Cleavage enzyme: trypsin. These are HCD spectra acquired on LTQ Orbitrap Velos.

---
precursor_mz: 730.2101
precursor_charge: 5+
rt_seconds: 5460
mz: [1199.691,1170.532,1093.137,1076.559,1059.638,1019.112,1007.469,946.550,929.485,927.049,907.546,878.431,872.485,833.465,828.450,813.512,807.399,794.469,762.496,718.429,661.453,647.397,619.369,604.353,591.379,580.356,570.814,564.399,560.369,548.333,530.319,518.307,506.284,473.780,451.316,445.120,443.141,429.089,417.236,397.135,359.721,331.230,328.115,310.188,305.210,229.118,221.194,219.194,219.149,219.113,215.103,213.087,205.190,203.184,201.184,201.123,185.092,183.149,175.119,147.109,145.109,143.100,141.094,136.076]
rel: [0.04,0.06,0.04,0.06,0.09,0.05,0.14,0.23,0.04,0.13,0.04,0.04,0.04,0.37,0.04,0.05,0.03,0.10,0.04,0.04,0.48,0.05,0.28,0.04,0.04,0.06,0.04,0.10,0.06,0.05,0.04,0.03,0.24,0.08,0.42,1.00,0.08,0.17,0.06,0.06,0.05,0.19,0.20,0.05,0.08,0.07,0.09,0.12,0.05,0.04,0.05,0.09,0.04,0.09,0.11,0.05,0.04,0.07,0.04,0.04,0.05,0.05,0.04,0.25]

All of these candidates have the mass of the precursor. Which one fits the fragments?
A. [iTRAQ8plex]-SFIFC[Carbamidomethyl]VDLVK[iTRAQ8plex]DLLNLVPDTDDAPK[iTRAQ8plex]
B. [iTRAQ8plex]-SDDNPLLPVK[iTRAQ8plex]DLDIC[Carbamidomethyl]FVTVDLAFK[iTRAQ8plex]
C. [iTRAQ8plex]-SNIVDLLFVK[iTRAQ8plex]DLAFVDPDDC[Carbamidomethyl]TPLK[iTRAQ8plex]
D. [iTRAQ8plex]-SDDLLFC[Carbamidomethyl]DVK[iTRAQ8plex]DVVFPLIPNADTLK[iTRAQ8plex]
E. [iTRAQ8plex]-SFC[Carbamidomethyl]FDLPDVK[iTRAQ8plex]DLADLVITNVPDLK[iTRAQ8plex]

Candidate C. b and y ions matched in the spectrum: 1 for A, 1 for B, 13 for C, 2 for D and 2 for E.

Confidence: confident, 99%
What each peak is: 305.210 (intact tag), 328.115 (internal DPD), 331.230 (y3++), 443.141 (internal DPDD), 451.316 (y1), 506.284 (b2), 564.399 (y2), 591.379 (a3), 619.369 (b3), 647.397 (internal VK[iTRAQ8plex]D), 661.453 (y3), 762.496 (y4), 794.469 (internal FVK[iTRAQ8plex]D), 833.465 (b5), 927.049 (b11++), 946.550 (b6), 1019.112 (b13++), 1059.638 (b7), 1199.691 (b16++)